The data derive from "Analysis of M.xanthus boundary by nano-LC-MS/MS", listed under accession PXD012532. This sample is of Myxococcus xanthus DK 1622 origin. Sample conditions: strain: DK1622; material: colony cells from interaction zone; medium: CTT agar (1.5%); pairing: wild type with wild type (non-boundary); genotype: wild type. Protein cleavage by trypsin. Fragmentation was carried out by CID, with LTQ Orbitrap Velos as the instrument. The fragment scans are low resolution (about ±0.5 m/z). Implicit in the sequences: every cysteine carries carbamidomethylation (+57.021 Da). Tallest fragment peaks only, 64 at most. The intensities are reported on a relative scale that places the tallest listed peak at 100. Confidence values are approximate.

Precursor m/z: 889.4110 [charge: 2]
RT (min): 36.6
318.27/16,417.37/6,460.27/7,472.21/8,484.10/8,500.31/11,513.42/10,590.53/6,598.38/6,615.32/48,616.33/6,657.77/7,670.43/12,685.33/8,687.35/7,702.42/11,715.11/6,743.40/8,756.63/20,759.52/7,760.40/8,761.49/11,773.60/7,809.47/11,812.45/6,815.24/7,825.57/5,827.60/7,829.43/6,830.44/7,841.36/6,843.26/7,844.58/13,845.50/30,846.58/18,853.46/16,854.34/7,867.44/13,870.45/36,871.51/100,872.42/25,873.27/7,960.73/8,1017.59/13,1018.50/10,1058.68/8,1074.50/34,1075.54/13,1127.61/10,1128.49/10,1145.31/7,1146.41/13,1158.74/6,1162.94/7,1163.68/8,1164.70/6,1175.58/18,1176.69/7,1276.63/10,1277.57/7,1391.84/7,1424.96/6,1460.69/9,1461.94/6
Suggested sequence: LSDADTTGGNSGSPTVNGK (prob. 0.99)
Mods: none
Elemental formula: C70H116N22O32
Monoisotopic mass: 1776.8126 Da
Precursor error: -2.9 ppm
Share of listed intensity explained: 40%
Bond coverage: 10 of 18
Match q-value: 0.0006
Protein match: Dipeptidyl-peptidase (MXAN_2498, Q1D9F6)
Protein positions: 641-659
Protein's organism: Myxococcus xanthus
Observed mass: 1776.807 Da
Cleavage: one end was not made by the enzyme
Residues whose order the peaks leave open: L1-A4, G9-S11, P14-T15, N17-K19
Interpreted peaks: y3 (318.27), y4 (417.37), b5-H2O (484.10), y5-H2O or y11-H2O²⁺ (500.31), y6-NH3 (598.38), y6 (615.32), y6 M+1 (616.33), y7-NH3 (685.33), y7 (702.42), b8-H2O (743.40), y8 (759.52), b8 (761.49), y9-NH3 (829.43), y11 (1017.59), y11 M+1 (1018.50), b12-H2O (1058.68), y12 (1074.50), y12 M+1 (1075.54), b13-NH3 (1146.41), b13 (1163.68), b13 M+1 (1164.70), y13 (1175.58), y13 M+1 (1176.69), y14 (1276.63), y14 M+1 (1277.57), y15 (1391.84), b16 (1460.69)